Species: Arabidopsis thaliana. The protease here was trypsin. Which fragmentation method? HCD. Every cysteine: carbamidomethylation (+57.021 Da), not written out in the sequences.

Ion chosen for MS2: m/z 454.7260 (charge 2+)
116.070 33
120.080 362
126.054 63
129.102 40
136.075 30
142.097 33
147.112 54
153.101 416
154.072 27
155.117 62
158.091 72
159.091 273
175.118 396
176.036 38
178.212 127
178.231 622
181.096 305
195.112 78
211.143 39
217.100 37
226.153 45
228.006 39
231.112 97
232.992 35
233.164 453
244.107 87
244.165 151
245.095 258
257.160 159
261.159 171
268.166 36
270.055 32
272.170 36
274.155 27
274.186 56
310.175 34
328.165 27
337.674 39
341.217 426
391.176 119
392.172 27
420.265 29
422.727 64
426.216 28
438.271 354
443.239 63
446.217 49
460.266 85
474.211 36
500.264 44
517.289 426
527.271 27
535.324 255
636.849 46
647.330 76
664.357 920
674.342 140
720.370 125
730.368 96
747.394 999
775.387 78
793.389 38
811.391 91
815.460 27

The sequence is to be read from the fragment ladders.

Neutral precursor mass: 907.437 Da, from m/z 454.7260 at charge 2+.

y ladder, starting at 19.018 for water plus a proton, read from the C-terminus:
y1 175.118: +156.100 = R
y2 274.186: +99.068 = V
y3 460.266: +186.080 = W
y4 517.289: +57.023 = G
y5 664.357: +147.068 = F
y6 811.391: +147.034 = M(+15.99)
Interval from the last y ion to the full peptide (MH+): 97.05 = P

Spectrum assigned to PM(ox)FGWVR (calc. 907.437 Da).

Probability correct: 99%
Fragment matches: 120.08: imm. F, 158.09: y1-NH3, 159.09: imm. W, 175.12: y1, 181.10: b2-CH4SO, 217.10: a2, 245.10: b2, 257.16: y2-NH3, 274.19: y2, 328.17: b3-CH4SO, 391.18: internal-FGW, 422.73: parent-CH4SO++, 443.24: y3-NH3, 460.27: y3, 500.26: y4-NH3, 517.29: y4, 647.33: y5-NH3, 664.36: y5, 747.39: y6-CH4SO, 811.39: y6